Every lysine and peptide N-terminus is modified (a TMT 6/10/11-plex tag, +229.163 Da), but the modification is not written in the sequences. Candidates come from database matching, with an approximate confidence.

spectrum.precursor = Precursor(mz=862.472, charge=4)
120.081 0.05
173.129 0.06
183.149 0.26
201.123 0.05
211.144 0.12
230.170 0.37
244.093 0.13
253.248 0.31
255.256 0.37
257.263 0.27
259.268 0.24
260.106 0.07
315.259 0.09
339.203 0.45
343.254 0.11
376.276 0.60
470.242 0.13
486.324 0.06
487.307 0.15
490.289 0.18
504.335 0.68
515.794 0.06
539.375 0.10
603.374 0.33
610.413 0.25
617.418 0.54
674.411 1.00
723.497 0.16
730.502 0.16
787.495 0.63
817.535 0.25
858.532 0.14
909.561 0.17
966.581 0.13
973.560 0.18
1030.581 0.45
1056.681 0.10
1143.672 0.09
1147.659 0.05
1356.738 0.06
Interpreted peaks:
- 173.13: int SL-CO
- 183.15: int PI-CO
- 201.12: int SL
- 211.14: int PI
- 230.17: whole tag
- 244.09: int ADG
- 260.11: int QM
- 315.26: a1
- 339.20: int PIQ
- 343.25: b1
- 376.28: y1
- 470.24: int PIQM
- 486.32: y2-H2O
- 487.31: y2-NH3
- 490.29: b2
- 504.34: y2
- 539.38: b3-CH4SO
- 603.37: b3
- 610.41: b4-CH4SO
- 617.42: y3
- 674.41: b4
- 723.50: b5-CH4SO
- 730.50: y4
- 787.50: b5
- 817.54: y5
- 858.53: b6
- 909.56: b7-CH4SO
- 966.58: b8-CH4SO
- 973.56: b7
- 1030.58: b8
- 1143.67: b9
- 1147.66: y8
- 1356.74: b12-H2O
Hits: {"IM(ox)LAIADGLGSSPIQMVLEDDSQSLLQK": "99%"}
Modified residues: oxidation on M2
Theoretical neutral mass: 3445.8454 Da
Explained intensity: 86%
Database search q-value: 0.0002
Protein match: EF-hand domain-containing protein (KIW84_044709, A0A9D4XIE0)
Protein's organism: Pisum sativum

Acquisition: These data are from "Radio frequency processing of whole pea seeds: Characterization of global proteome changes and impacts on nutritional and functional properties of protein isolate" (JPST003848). The origin of the sample is Lathyrus oleraceus subsp. oleraceus. The sample: material: seed protein isolate. Cleaved with trypsin. Spectrometer: Q Exactive.